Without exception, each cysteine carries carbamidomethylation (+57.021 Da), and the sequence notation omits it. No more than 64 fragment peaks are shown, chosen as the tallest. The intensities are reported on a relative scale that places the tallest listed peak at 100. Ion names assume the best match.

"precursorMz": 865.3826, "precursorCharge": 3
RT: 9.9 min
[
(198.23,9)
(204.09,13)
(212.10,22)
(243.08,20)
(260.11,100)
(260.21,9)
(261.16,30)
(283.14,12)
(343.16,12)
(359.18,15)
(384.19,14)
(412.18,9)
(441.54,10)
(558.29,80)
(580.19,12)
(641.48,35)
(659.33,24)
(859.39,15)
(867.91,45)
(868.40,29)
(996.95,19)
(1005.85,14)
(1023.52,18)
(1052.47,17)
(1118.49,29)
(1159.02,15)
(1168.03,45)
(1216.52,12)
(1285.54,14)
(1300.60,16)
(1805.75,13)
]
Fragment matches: y2 +NK = 261.16 | y5 +PAE = 558.29 | y6 +T = 659.33 | y15^2 = 867.91 | y17^2 +EE = 996.95 | y19^2 +DQ = 1118.49 | y20^2 +V = 1168.03 | b2 +MQ = 260.11 | b3 +V = 359.18 | y18-NH3^2 = 1052.47 | y20-H2O^2 = 1159.02 | b2-NH3 = 243.08 | parent-H2O^3 = 859.39 | int. PAEN = 412.18
Leading candidate: MQVDQEEPHAEEQQQQTPAENK
Reliability: very likely
Molecular formula: C105H164N32O43S
Theoretical neutral mass: 2593.1351 Da
Intensity explained: 64%
Bond coverage: 7 of 21
Organism: Canis lupus
Measured neutral mass: 2593.126 Da

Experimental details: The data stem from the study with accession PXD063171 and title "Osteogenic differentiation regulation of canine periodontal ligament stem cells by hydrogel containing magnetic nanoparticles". Derived from Canis lupus lupus. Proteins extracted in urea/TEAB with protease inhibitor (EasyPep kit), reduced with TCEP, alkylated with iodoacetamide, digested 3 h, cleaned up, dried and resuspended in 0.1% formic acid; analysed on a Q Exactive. The sample: material: periodontal ligament stem cells. Digestion: trypsin. The instrument was Q Exactive.